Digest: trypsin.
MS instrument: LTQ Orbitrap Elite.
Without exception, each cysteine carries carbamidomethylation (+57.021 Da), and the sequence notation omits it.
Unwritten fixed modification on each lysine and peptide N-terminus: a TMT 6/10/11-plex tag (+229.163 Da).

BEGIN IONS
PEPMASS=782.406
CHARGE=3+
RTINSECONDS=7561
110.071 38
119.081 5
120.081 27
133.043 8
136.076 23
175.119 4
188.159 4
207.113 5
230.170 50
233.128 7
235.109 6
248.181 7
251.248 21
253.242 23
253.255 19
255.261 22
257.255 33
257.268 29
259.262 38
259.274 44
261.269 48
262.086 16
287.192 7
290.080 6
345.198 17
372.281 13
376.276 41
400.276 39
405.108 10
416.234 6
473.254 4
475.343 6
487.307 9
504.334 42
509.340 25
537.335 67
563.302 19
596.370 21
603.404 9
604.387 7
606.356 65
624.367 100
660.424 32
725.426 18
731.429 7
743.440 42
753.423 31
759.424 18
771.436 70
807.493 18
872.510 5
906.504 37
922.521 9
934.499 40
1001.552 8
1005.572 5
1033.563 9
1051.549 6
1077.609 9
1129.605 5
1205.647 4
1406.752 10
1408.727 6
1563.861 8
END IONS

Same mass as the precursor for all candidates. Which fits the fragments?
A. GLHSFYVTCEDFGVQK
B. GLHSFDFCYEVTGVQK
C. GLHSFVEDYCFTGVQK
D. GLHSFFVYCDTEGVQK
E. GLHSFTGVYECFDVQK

The answer is GLHSFYVTCEDFGVQK, option A. Compare the matched b and y ions: 13 for A, 9 for B, 9 for C, 9 for D and 8 for E.

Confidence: 99%
Peak labels: y1 (376.276), y2 (504.334), y3 (603.404), y4 (660.424), y5 (807.493), y6 (922.521), b1 (287.192), b2 (400.276), b3 (537.335), b4 (624.367), b5 (771.436), b6 (934.499), b7 (1033.563), y2-NH3 (487.307), b4-H2O (606.356), b5-H2O (753.423), a2 (372.281), a3 (509.340), a4 (596.370), a5 (743.440), a6 (906.504), a7 (1005.572), internal SF-CO (207.113), internal SF (235.109), internal TC (262.086), internal CE (290.080), internal CED (405.108), immonium H (110.071), immonium F (120.081), immonium C(cam) (133.043), immonium Y (136.076), tag ion (230.170)